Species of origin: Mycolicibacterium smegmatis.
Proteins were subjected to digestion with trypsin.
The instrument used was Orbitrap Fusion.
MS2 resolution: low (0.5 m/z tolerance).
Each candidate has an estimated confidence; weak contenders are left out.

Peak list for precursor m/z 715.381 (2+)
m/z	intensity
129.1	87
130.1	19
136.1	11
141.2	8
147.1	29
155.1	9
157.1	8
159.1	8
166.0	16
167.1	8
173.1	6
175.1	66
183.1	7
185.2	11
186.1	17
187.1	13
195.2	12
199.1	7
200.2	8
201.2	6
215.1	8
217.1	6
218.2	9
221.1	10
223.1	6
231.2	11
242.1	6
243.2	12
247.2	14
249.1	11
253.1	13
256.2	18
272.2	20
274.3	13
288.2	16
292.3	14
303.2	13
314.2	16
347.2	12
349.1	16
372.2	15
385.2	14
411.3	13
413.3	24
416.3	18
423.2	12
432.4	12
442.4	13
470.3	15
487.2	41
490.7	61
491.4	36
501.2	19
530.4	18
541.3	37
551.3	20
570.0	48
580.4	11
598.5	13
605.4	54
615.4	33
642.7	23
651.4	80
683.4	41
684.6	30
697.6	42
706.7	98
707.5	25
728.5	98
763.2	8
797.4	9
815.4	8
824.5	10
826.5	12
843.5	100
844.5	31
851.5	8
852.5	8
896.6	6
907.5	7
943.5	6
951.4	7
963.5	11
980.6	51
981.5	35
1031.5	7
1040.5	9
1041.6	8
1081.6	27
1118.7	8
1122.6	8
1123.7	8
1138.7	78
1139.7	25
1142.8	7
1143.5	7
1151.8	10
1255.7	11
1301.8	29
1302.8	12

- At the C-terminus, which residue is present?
  Arginine [R].

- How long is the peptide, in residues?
  Residues: 12.

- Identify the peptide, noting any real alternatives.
  KYGTHDLQAQLR (confidence 0.99)

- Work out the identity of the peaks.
  175.1 is y1 | 288.2 is y2 | 416.3 is y3 | 487.2 is y4 | 615.4 is y5 | 728.5 is y6 | 843.5 is y7 | 980.6 is y8 | 490.7 is y8++ | 1081.6 is y9 | 541.3 is y9++ | 1138.7 is y10 | 570.0 is y10++ | 1301.8 is y11 | 651.4 is y11++ | 292.3 is b2 | 349.1 is b3 | 815.4 is b7 | 943.5 is b8 | 1142.8 is b10 | 1255.7 is b11 | 157.1 is y1-H2O | 470.3 is y4-NH3 | 826.5 is y7-NH3 | 797.4 is b7-H2O | 706.7 is p-H2O++ | 136.1 is imm Y | 844.5 is y7 M+1 | 981.5 is y8 M+1 | 1139.7 is y10 M+1 | 1302.8 is y11 M+1

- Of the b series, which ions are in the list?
  b2, b3, b7, b8, b10 and b11.

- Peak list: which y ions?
  y1, y2, y3, y4, y5, y6, y7, y8, y9, y10 and y11.